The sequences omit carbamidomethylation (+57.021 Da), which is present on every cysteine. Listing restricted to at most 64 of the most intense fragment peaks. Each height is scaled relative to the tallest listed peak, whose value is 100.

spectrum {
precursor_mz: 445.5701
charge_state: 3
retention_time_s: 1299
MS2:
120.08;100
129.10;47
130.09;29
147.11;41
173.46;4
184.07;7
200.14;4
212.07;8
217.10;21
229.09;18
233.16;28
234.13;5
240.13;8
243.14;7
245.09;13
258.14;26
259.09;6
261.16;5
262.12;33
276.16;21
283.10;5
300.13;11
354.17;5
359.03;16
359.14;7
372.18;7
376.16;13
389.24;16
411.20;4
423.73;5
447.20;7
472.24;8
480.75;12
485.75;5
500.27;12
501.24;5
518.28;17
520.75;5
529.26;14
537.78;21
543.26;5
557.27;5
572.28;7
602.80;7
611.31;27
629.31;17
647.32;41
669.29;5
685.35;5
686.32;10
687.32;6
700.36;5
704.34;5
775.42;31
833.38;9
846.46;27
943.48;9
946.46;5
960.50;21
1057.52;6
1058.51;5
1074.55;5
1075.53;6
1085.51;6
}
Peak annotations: {"y(1) +K": 147.11, "y(2) +E": 276.16, "y(3) +L": 389.24, "y(4) +E": 518.28, "y(5) +E": 647.32, "y(6) +K": 775.42, "y(7) +A": 846.46, "y(7)(2+)": 423.73, "y(8) +N": 960.50, "y(8)(2+)": 480.75, "y(9)(2+) +N": 537.78, "y(10)(2+) +F": 611.31, "b(2) +IF": 261.16, "b(8)": 946.46, "y(1)-H2O": 129.10, "y(1)-NH3": 130.09, "y(2)-H2O": 258.14, "y(4)-H2O": 500.27, "y(5)-H2O": 629.31, "y(8)-NH3": 943.48, "y(9)-NH3": 1057.52, "y(9)-NH3(2+)": 529.26, "y(10)-NH3(2+)": 602.80, "a(2)": 233.16, "internal AK": 200.14, "internal NN": 229.09, "internal EL": 243.14, "internal EE": 259.09, "internal FN": 262.12, "internal NNA": 300.13, "internal EEL-H2O": 354.17, "internal EEL": 372.18, "internal FNN": 376.16, "internal FNNA": 447.20, "imm. F": 120.08}
Best candidate: IFNNAKEELEK - 99%
Elemental formula: C59H95N15O20
Precursor mass error: +0.5 ppm
Matched intensity: 77%
Backbone bonds with an ion: 10 of 10
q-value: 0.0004

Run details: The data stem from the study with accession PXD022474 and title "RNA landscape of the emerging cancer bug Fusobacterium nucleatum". Taxonomy: Fusobacterium nucleatum subsp. nucleatum ATCC 23726. The sample: strain: ATCC 23726. The protease here was trypsin. MS instrument: Orbitrap Fusion | fragmentation: HCD.